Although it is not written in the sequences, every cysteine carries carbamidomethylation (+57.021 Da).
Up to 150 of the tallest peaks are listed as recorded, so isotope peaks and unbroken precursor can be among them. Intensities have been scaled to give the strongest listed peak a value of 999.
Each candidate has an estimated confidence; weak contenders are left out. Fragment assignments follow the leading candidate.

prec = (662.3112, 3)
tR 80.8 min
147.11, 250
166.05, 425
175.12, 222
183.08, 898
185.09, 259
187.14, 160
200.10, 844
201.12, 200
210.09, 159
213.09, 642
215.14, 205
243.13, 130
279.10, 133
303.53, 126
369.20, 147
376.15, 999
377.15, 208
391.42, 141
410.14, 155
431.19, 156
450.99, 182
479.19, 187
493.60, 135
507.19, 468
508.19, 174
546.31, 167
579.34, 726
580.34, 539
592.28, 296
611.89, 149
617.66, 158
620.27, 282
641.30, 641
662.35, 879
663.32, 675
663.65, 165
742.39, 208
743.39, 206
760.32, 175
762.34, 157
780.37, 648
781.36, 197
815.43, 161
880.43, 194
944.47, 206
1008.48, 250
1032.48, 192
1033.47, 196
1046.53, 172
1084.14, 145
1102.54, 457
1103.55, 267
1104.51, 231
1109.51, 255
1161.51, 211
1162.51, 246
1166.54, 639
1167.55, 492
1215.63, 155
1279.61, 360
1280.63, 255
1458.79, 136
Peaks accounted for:
* 147.11 = y1
* 546.31 = y4
* 780.37 = y6
* 1008.48 = y8
* 1109.51 = y9
* 1166.54 = y10
* 1279.61 = y11
* 200.10 = b2
* 762.34 = y6-H2O
* 815.43 = y7-CH4SO
* 944.47 = y8-CH4SO
* 1215.63 = y11-CH4SO
* 183.08 = b2-NH3
* 376.15 = internal-PDY
* 410.14 = internal-DYM
* 507.19 = internal-PDYM
* 620.27 = internal-PDYML
* 377.15 = internal-PDY isotope
* 1167.55 = y10 isotope
Proposed sequence: AQPDYMLGTEVSM[Oxidation]YHVK (very high)
Modifications: oxidation on M13
Formula: C87H133N21O28S2
Calculated monoisotopic mass: 1983.9070 Da
Mass error: +2.4 ppm
Matched intensity: 40%
Protein match: Monooxygenase (BATR1942_01160, A0ABN3Z619)
Residues the ladder does not order: A1-Q2, P3-M6, E10-V11, S12-M13, Y14-V16

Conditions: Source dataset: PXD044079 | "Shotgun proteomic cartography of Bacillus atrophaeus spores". Taxon: Bacillus atrophaeus ATCC 9372. The sample: strain: ATCC 9372; material: spores; extract: SDS-PAGE single band, trypsin digest. Enzyme: trypsin. Data were collected on Q Exactive HF.